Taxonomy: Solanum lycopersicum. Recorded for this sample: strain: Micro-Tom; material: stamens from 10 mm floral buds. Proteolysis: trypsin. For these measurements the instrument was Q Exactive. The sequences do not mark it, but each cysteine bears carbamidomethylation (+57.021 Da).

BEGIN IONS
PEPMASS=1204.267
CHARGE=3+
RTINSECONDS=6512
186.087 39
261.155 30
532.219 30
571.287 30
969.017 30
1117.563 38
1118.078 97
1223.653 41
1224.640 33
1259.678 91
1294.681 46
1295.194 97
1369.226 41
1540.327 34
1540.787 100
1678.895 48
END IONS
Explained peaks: y2 +NK 261.16, y4 +FY 571.29, y14 1678.90, y21(2+) 1223.65, y23(2+) +AA 1294.68, b2 +NA 186.09, b5 +TNM 532.22, y23(2+) isotope 1295.19
Call: NATNMTDQFAALVAIDQQPAIREEILADFYNK (0.90)
Calculated monoisotopic mass: 3609.7773 Da; Explained intensity: 44%; Bonds covered: 7 of 31; Order not shown by the fragments: N1-A2, T3-M5, T6-F9, L12-Q18, P19-D28, F29-Y30, N31-K32